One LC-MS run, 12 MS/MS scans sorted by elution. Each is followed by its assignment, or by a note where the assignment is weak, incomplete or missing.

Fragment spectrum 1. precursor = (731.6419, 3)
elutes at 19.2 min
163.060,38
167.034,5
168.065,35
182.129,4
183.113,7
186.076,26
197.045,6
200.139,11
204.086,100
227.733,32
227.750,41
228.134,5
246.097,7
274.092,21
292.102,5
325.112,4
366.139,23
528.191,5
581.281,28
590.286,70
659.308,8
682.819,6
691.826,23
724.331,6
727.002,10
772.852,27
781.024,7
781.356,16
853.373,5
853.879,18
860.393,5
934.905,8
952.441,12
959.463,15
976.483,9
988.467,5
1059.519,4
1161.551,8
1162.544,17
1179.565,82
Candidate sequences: unknown
Precursor neutral mass: 2191.904 Da

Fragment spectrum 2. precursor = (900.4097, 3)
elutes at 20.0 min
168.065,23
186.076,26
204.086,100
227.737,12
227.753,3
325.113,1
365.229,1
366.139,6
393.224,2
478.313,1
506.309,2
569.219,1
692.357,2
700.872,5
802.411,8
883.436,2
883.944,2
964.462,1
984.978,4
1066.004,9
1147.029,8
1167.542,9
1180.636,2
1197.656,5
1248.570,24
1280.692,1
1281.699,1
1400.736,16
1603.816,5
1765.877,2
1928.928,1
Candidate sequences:
1) VGVHIN[+1501.5553]TTQTK [highly likely, 90%]
Formula: C109H183N21O57; Precursor error: +0.2 ppm; Intensity explained: 73%; Precursor neutral mass: 2698.207 Da
Peaks accounted for:
mz,ion
692.357,y6
393.224,b4
506.309,b5
365.229,a4
478.313,a5
168.065,HexNAc-2H2O
186.076,HexNAc-H2O
204.086,HexNAc
366.139,HexHexNAc
700.872,Y1^2
802.411,Y2^2
883.436,Y3^2
964.462,Y4^2
1197.656,Y0
1400.736,Y1
1603.816,Y2
1765.877,Y3
883.944,Y3^2 iso1

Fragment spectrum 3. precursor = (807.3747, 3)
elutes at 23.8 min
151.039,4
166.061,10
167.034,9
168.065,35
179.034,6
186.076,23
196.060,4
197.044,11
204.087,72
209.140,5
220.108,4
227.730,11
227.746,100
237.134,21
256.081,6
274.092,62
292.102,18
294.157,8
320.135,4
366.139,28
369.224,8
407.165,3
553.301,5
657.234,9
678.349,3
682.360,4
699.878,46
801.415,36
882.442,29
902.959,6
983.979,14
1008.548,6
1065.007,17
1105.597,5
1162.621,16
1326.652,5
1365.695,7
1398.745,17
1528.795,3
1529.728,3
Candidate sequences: unassigned
Precursor neutral mass: 2419.102 Da

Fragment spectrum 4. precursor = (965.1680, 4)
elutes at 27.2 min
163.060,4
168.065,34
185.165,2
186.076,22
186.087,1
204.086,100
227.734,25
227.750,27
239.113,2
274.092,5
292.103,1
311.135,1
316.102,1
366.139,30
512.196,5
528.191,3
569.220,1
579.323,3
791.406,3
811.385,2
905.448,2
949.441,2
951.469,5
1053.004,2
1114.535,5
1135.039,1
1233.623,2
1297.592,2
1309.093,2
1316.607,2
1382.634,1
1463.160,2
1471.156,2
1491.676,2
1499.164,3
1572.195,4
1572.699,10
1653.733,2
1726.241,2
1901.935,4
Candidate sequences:
1) THNLTNLNPDLQYR with an N-glycan of about 2159 Da, composition not settled [highly likely, 90%]
Precursor neutral mass: 3856.643 Da
Peaks accounted for:
mz,ion
579.323,y4
791.406,y6
905.448,y7
239.113,b2
1233.623,b11
168.065,HexNAc-2H2O
186.076,HexNAc-H2O
204.086,HexNAc
366.139,HexHexNAc
512.196,HexHexNAcFuc
528.191,Hex2HexNAc
951.469,Y1^2
1053.004,Y2^2
1901.935,Y1

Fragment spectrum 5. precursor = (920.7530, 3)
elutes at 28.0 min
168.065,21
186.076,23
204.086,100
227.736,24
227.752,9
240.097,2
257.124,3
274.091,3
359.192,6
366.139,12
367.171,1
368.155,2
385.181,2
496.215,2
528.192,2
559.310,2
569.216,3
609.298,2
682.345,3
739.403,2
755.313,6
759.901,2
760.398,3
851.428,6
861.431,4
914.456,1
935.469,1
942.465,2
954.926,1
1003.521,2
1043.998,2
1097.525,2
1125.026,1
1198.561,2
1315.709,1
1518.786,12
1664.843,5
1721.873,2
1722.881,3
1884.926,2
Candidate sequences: not identified
Precursor neutral mass: 2759.237 Da

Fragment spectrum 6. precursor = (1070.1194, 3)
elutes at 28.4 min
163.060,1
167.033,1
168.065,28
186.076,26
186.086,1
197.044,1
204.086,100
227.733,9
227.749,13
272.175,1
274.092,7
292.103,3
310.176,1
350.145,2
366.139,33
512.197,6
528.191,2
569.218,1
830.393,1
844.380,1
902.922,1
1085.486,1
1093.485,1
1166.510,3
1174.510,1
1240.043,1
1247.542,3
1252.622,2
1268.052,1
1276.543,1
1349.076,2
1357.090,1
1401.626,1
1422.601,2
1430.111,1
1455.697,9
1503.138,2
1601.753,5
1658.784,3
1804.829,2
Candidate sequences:
1) WINDTDVVYK with an N-glycan of about 1956 Da, composition not settled [highly likely, 90%]
Precursor neutral mass: 3207.336 Da
Peaks accounted for:
mz,ion
310.176,y2
844.380,b7
272.175,a2
168.065,HexNAc-2H2O
186.076,HexNAc-H2O
204.086,HexNAc
366.139,HexHexNAc
512.197,HexHexNAcFuc
528.191,Hex2HexNAc
902.922,Y2+Fuc^2
1252.622,Y0
1455.697,Y1
1601.753,Y1+Fuc
1658.784,Y2
1804.829,Y2+Fuc

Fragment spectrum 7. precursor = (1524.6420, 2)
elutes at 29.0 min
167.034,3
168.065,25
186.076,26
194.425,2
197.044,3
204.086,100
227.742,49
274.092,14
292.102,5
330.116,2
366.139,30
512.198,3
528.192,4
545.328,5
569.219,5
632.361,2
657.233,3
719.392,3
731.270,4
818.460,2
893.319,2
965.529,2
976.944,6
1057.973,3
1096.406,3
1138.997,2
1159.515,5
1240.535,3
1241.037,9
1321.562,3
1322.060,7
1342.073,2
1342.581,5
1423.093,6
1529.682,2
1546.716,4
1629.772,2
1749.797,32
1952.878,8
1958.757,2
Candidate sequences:
1) GNYSC[+57.0215]FVSSPSITK carrying about 1502 Da of N-glycan of unsettled composition [highly likely, 90%]
Precursor neutral mass: 3047.269 Da
Peaks accounted for:
mz,ion
545.328,y5
632.361,y6
719.392,y7
818.460,y8
965.529,y9
168.065,HexNAc-2H2O
186.076,HexNAc-H2O
204.086,HexNAc
366.139,HexHexNAc
528.192,Hex2HexNAc
976.944,Y2^2
1057.973,Y3^2
1138.997,Y4^2
1546.716,Y0
1749.797,Y1
1952.878,Y2

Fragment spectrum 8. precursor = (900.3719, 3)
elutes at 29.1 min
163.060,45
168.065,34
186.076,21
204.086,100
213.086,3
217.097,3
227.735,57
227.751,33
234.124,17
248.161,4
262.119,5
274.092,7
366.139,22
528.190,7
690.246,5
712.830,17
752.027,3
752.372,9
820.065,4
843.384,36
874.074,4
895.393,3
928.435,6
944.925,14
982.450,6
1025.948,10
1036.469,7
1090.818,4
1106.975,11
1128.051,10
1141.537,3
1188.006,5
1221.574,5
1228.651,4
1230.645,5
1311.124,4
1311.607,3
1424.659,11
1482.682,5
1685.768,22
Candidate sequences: unidentified
Precursor neutral mass: 2698.094 Da

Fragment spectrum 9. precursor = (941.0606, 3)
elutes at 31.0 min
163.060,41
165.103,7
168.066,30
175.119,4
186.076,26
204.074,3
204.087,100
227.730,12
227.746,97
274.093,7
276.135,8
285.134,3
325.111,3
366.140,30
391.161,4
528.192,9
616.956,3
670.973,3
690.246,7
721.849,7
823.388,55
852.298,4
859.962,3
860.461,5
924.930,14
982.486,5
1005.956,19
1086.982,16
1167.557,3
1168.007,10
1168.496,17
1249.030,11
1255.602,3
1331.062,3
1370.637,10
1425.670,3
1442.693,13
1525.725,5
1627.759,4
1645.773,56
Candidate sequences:
1) FQDSSVFNETLR plus an N-glycan near 1378 Da; its composition is open [highly likely, 90%]
Precursor neutral mass: 2820.160 Da
Peaks accounted for:
mz,ion
175.119,y1
1167.557,y10
276.135,b2
391.161,b3
860.461,y7-H2O
168.066,HexNAc-2H2O
186.076,HexNAc-H2O
204.087,HexNAc
366.140,HexHexNAc
528.192,Hex2HexNAc
616.956,Y2^3
670.973,Y3^3
721.849,Y0^2
823.388,Y1^2
924.930,Y2^2
1005.956,Y3^2
1086.982,Y4^2
1168.007,Y5^2
1442.693,Y0
1645.773,Y1

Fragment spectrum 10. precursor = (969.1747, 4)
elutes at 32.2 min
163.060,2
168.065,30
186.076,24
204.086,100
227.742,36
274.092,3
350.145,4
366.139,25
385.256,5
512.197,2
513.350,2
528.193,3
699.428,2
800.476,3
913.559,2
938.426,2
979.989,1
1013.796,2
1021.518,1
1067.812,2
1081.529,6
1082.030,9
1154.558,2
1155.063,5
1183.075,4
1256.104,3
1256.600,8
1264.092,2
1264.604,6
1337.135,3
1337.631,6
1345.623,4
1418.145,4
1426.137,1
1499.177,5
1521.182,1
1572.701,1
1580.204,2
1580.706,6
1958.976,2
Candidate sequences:
1) GEGNETNNMVITWKPLR, glycosylated (about 1915 Da of glycan, composition uncertain) [highly likely, 90%]
Precursor neutral mass: 3872.670 Da
Peaks accounted for:
mz,ion
385.256,y3
513.350,y4
699.428,y5
800.476,y6
913.559,y7
168.065,HexNAc-2H2O
186.076,HexNAc-H2O
204.086,HexNAc
366.139,HexHexNAc
512.197,HexHexNAcFuc
528.193,Hex2HexNAc
979.989,Y0^2
1081.529,Y1^2
1154.558,Y1+Fuc^2
1183.075,Y2^2
1256.104,Y2+Fuc^2
1264.092,Y3^2
1426.137,Y5^2
1958.976,Y0
1082.030,Y1^2 iso1
1155.063,Y1+Fuc^2 iso1
1256.600,Y2+Fuc^2 iso1
1264.604,Y3^2 iso1

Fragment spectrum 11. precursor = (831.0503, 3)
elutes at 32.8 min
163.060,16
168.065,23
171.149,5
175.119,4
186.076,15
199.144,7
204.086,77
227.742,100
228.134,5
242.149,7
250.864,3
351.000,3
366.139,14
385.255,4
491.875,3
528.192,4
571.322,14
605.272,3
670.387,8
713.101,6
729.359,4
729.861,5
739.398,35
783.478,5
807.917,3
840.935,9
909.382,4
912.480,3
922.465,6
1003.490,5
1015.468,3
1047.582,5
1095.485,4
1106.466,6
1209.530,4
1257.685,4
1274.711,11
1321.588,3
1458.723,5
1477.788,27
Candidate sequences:
1) LN[+1216.4229]YTLVGEPLR [highly likely, 90%]
Formula: C104H171N17O52; Precursor error: +1.3 ppm; Intensity explained: 55%; Precursor neutral mass: 2490.129 Da
Peaks accounted for:
mz,ion
175.119,y1
385.255,y3
571.322,y5
670.387,y6
783.478,y7
1047.582,y9
228.134,b2
168.065,HexNAc-2H2O
186.076,HexNAc-H2O
204.086,HexNAc
366.139,HexHexNAc
528.192,Hex2HexNAc
739.398,Y1^2
840.935,Y2^2
1274.711,Y0
1477.788,Y1

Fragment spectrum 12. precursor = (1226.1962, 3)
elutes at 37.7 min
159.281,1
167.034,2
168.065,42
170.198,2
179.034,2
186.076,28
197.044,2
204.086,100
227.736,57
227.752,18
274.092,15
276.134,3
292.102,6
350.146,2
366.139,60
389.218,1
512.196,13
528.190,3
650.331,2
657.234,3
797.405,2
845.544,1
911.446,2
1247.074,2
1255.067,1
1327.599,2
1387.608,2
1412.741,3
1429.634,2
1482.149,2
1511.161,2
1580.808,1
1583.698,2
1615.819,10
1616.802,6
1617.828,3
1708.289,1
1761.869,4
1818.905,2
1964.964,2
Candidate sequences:
1) FQLLN[+2262.8143]FSSSELK picked at isotope +1 [highly likely, 90%]
Formula: C152H243N21O82; Intensity explained: 73%; Precursor neutral mass: 3675.567 Da (M+1 peak)
Peaks accounted for:
mz,ion
650.331,y6
797.405,y7
911.446,y8
276.134,b2
389.218,b3
168.065,HexNAc-2H2O
186.076,HexNAc-H2O
204.086,HexNAc
274.092,NeuAc-H2O
292.102,NeuAc
366.139,HexHexNAc
512.196,HexHexNAcFuc
528.190,Hex2HexNAc
657.234,HexHexNAcNeuAc
1412.741,Y0
1615.819,Y1
1761.869,Y1+Fuc
1818.905,Y2
1964.964,Y2+Fuc

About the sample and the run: Digestion enzyme: trypsin. How were the ions fragmented? By HCD.